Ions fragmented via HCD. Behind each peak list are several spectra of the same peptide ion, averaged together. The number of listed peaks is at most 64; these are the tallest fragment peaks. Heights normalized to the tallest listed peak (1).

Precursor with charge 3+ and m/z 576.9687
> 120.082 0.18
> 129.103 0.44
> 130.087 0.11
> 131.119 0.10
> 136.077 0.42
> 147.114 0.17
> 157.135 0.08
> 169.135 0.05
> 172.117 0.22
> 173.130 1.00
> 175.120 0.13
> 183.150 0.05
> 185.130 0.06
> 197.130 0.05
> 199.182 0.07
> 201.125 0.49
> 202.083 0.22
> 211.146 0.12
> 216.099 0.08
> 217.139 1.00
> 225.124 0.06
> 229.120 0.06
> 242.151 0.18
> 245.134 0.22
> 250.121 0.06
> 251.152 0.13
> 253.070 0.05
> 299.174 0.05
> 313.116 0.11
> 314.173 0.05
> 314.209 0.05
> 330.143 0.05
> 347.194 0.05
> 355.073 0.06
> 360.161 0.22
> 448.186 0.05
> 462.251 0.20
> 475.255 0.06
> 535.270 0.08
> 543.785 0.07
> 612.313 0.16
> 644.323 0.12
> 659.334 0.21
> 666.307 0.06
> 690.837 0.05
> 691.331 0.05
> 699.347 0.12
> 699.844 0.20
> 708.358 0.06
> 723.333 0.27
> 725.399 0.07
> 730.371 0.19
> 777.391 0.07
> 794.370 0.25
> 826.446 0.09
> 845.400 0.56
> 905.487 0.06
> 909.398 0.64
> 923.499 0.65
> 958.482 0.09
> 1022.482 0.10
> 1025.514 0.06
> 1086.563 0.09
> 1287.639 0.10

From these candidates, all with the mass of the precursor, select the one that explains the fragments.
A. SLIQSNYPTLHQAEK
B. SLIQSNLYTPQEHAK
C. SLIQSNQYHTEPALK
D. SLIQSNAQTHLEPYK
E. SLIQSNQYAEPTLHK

A - SLIQSNYPTLHQAEK. Totals of matched b and y ions: 15 for A, 9 for B, 10 for C, 8 for D and 9 for E.

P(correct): 99%
Peak annotations: y1 (147.11) | y3 (347.19) | y4 (475.26) | y5 (612.31) | y6 (725.40) | y7 (826.45) | y8 (923.50) | y8²⁺ (462.25) | y9 (1086.56) | y9²⁺ (543.79) | y11 (1287.64) | y11²⁺ (644.32) | y12²⁺ (708.36) | b2 (201.13) | b3 (314.21) | y1-H2O (129.10) | y1-NH3 (130.09) | y8-H2O (905.49) | y9-NH3²⁺ (535.27) | y12-H2O²⁺ (699.35) | y12-NH3²⁺ (699.84) | a2 (173.13) | int QSN (330.14) | imm Y (136.08)